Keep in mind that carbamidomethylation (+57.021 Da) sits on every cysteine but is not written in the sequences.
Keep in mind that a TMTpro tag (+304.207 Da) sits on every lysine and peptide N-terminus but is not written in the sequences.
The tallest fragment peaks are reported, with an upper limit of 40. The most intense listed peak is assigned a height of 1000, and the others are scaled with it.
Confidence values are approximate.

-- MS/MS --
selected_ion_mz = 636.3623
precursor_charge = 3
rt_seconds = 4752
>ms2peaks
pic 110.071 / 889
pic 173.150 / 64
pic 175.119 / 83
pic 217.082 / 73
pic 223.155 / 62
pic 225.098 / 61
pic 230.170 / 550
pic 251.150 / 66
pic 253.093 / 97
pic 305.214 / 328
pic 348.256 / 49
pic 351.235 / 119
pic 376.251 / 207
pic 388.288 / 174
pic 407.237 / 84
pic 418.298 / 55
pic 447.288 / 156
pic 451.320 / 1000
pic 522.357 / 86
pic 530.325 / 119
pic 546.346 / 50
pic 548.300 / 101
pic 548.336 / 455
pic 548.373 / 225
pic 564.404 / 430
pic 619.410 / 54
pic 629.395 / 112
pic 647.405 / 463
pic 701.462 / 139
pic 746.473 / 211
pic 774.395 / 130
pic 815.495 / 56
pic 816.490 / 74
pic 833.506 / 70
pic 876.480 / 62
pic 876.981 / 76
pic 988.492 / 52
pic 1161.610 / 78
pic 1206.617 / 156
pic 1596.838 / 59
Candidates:
- AATVVSEEDHLK (prob. 0.99)
Precursor error: -0.3 ppm; Matched intensity: 75%; Cleavages seen: 10 of 11; Taxon: Homo sapiens; Precursor neutral mass: 1906.065 Da; Residues whose order the peaks leave open: none
Fragment matches: 110.071 imm H; 217.082 int SE; 223.155 int HL-CO; 225.098 int DH-CO; 251.150 int HL; 253.093 int DH; 305.214 intact tag; 348.256 a(1); 351.235 y(3)++; 376.251 b(1); 447.288 b(2); 451.320 y(1); 530.325 b(3)-H2O; 548.336 b(3); 564.404 y(2); 619.410 a(4); 629.395 b(4)-H2O; 647.405 b(4); 701.462 y(3); 746.473 b(5); 815.495 b(6)-H2O; 816.490 y(4); 833.506 b(6); 1161.610 y(7); 1206.617 b(9)

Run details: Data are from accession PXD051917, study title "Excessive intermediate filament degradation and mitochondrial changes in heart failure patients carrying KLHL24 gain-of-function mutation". The sample material stems from Homo sapiens. Proteins were digested with trypsin. Instrument = Orbitrap Exploris 480; fragmentation = HCD.